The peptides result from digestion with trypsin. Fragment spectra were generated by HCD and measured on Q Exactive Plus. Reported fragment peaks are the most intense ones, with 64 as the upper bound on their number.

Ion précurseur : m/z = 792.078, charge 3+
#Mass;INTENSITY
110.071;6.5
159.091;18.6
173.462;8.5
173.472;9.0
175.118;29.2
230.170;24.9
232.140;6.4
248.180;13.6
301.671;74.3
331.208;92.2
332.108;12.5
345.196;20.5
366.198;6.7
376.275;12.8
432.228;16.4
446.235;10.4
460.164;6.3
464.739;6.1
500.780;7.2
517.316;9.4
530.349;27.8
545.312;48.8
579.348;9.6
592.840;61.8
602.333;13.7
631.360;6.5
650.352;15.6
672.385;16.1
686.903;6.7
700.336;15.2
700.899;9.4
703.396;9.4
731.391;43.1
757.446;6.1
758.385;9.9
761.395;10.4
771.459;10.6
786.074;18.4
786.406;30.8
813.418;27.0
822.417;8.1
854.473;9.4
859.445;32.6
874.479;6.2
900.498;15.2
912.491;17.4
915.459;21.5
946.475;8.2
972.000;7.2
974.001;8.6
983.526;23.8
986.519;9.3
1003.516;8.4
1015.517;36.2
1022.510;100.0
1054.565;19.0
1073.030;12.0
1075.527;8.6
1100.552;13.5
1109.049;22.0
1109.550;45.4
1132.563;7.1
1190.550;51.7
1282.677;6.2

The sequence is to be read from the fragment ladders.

The neutral mass is 2373.212 Da for the 3+ precursor at m/z 792.078.

Stepping through the y ions from the C-terminus, beginning from water plus a proton (19.018):
y1 175.118: +156.100 = R
y2 232.140: +57.022 = G
y3 331.208: +99.068 = V
y4 446.235: +115.027 = D
y5 602.333: +156.098 = R
Last y ion to MH+: 1771.89 = a stretch that the mass alone does not identify

b ladder (N-terminus first), start = proton (1.007):
b1 345.196: +344.189 = D with the terminal +229.16
b2 432.228: +87.032 = S
b3 545.312: +113.084 = L/I
b4 731.391: +186.079 = W
b5 859.445: +128.054 = Q
b6 946.475: +87.030 = S
b7 1075.527: +129.052 = E
b8 1190.550: +115.023 = D

Across the two ladders, b 1190.550 to the complement of y 602.333: 582.34 = a stretch that the mass alone does not identify

These singly charged ions give only part of the sequence: [TMT6plex]-DSLWQSED[582.34]RDVGR. Mass does not tell L from I, so L stands for either.

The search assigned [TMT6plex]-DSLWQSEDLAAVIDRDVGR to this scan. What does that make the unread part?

Gap 582.34 -> LAAVID (582.338)
The whole peptide comes to 2373.213 Da, against 2373.212 measured.

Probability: 0.99
Marked peaks:
| m/z | ion |
|---|---|
| 175.118 | y(1) |
| 232.140 | y(2) |
| 331.208 | y(3) |
| 446.235 | y(4) |
| 602.333 | y(5) |
| 301.671 | y(5)^2+ |
| 500.780 | y(9)^2+ |
| 592.840 | y(11)^2+ |
| 650.352 | y(12)^2+ |
| 758.385 | y(14)^2+ |
| 822.417 | y(15)^2+ |
| 915.459 | y(16)^2+ |
| 972.000 | y(17)^2+ |
| 1015.517 | y(18)^2+ |
| 345.196 | b(1) |
| 432.228 | b(2) |
| 545.312 | b(3) |
| 731.391 | b(4) |
| 859.445 | b(5) |
| 946.475 | b(6) |
| 1075.527 | b(7) |
| 1190.550 | b(8) |
| 1022.510 | b(16)^2+ |
| 1100.552 | b(18)^2+ |
| 700.336 | y(6)-NH3 |
| 813.418 | y(7)-NH3 |
| 912.491 | y(8)-NH3 |
| 983.526 | y(9)-NH3 |
| 1054.565 | y(10)-NH3 |
| 1282.677 | y(12)-NH3 |
| 517.316 | a(3) |
| 703.396 | a(4) |
| 786.074 | prec-H2O^3+ |
| 786.406 | prec-NH3^3+ |
| 332.108 | internal SED |
| 460.164 | internal QSED |
| 159.091 | imm(W) |
| 230.170 | intact tag |
Probable second peptide in the scan: [TMT6plex]-QLSNVESQQEELTAWLDR/3 at m/z 792.40, with b(4) 672.385, y(6) 761.395, b(5) 771.459, y(7) 874.479, b(6) 900.498, y(8) 1003.516, y(9) 1132.563